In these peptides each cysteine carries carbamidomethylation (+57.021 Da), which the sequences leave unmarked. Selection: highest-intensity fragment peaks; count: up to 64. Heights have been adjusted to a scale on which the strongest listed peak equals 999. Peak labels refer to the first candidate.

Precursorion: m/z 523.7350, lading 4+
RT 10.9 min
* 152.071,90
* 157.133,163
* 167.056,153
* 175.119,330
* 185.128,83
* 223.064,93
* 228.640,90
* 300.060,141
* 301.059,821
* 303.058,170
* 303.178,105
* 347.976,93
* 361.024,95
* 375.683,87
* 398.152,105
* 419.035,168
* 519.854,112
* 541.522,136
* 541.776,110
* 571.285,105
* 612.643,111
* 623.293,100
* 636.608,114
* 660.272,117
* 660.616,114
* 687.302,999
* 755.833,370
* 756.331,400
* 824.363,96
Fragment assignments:
m/z 157.133: a2
m/z 175.119: y1
m/z 185.128: b2
m/z 303.178: y3
m/z 398.152: internal-MEH
m/z 636.608: y17+++
m/z 687.302: y13++
m/z 755.833: y14++
m/z 756.331: y14++ isotope
m/z 824.363: y15++
Interpretation: LAMEHHPDRNGGCENAAGR (0.90)
Formula: C82H130N32O29S2 | Calculated monoisotopic mass: 2090.9123 Da | Precursor mass error: -0.7 ppm | Explained intensity: 49% | Backbone bonds with an ion: 6 of 18 | Order not fixed by the main ion series: L1-A2, M3-E4, P7-A16, A17-G18

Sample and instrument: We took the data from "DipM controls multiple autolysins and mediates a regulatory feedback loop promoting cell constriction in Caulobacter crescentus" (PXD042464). The sample originates from Caulobacter vibrioides. The sample: strain: NA1000 derivative; material: cells; extract: anti-FLAG co-immunoprecipitation after formaldehyde crosslinking. The proteins underwent trypsin digestion. Spectra from Q Exactive Plus, fragmentation method HCD.